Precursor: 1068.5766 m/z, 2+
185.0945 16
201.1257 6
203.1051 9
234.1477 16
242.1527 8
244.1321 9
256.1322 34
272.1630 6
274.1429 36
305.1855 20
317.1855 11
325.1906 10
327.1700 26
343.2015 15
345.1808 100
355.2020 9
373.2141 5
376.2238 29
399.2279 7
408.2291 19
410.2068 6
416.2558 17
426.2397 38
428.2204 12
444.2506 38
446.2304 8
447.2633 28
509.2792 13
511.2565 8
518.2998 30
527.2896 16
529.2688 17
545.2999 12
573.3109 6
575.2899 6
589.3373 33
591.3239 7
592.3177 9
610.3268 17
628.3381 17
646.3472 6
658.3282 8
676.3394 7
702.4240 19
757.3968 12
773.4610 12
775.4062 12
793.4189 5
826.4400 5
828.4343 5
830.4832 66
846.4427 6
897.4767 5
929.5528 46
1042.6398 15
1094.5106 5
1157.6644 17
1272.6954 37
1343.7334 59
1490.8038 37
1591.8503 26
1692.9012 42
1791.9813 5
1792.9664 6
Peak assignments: y2 +SK 234.15, y3 +A 305.19, y4 +A 376.22, y5 +A 447.26, y6 +A 518.30, y7 +A 589.34, y8 +L 702.42, y9 +A 773.46, y10 +G 830.48, y11 +V 929.55, y12 +I 1042.64, y13 +D 1157.66, y14 +D 1272.70, y15 +A 1343.73, y16 +F 1490.80, y17 +T 1591.85, y18 +T 1692.90, y19 +V 1791.98, b2 +TT 203.11, b3 +A 274.14, b4 +A 345.18, b5 +V 444.25, b6 +T 545.30, b7 +T 646.35, b8 +F 793.42, b11 +ADD 1094.51, b2-H2O 185.09, b3-H2O 256.13, b4-H2O 327.17, b5-H2O 426.24, b6-H2O 527.29, b7-H2O 628.34, b8-H2O 775.41, b9-H2O 846.44, a4 317.19, a5 416.26, int VT 201.13, int AAV 242.15, int TAA 244.13, int AVT 272.16, int TAAV 343.20, int AVTT 373.21
First choice: TTAAVTTFADDIVGALAAAAASK - almost certain
Modified residues: none
Chemical formula: C93H154N24O33
Precursor mass error: +12.9 ppm
Bond coverage: 20 of 22
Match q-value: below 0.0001
Order not fixed by the main ion series: S22-K23

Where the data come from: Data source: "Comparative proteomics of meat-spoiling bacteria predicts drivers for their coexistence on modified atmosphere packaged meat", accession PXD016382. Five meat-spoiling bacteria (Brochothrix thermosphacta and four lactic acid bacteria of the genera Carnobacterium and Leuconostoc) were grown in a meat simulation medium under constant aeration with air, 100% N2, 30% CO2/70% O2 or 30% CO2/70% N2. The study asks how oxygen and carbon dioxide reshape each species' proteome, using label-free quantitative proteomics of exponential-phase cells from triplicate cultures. Peptides were produced with trypsin as the protease. Instrument: Q Exactive HF-X, HCD.